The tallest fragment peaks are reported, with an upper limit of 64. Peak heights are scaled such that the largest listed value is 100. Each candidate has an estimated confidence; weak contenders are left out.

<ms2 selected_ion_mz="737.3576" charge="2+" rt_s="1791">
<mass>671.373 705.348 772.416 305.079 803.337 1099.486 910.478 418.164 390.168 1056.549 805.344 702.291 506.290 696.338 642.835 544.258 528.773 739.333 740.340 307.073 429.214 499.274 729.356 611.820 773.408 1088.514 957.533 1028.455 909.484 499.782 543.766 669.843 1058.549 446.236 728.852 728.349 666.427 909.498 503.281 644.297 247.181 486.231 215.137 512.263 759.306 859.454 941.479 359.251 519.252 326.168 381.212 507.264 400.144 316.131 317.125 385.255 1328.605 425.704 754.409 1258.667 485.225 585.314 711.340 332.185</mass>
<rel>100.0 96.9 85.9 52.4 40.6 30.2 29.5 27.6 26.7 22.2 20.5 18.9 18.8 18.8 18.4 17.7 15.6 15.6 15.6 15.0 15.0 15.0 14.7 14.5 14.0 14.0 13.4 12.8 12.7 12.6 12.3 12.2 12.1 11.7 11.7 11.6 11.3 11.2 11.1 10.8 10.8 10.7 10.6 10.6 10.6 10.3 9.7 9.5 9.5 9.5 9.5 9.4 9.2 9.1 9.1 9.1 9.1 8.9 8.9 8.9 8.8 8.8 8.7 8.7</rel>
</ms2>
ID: [Acetyl]-M[Oxidation]DLFHTPAGALDK
How sure: 0.99
Other candidates: none close
Modified residues: acetylation on the N-terminus and oxidation on M1
Molecular formula: C65H100N16O21S
Theoretical neutral mass: 1472.6970 Da
Source protein: 2'-5'-oligoadenylate synthase 3 (Oas3, Q8VI93)
Position in protein: 1-13
Organism: Mus musculus
Neutral mass: 1472.701 Da
Peak assignments: {"305.079": "b2", "390.168": "a3", "418.164": "b3", "446.236": "y9-H2O 2+", "503.281": "y5", "528.773": "y10 2+", "585.314": "y11 2+", "642.835": "y12 2+", "671.373": "y7", "702.291": "b5", "728.349": "parent-H2O 2+", "728.852": "parent-NH3 2+", "729.356": "parent-NH3 2+ isotope", "754.409": "y8-H2O", "772.416": "y8", "803.337": "b6", "909.484": "y9", "1028.455": "b9", "1056.549": "y10", "1099.486": "b10"}

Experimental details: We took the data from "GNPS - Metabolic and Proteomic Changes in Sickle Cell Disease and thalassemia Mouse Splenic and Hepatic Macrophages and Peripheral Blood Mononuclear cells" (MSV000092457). The sample originates from Mus musculus. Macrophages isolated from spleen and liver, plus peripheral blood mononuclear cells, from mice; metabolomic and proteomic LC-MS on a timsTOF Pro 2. Sample details: material: spleen macrophages; health: beta-thalassemia; genotype: Hbbth3/+ (heterozygous beta1/beta2 globin deletion). The protease here was trypsin. Instrument | timsTOF Pro 2.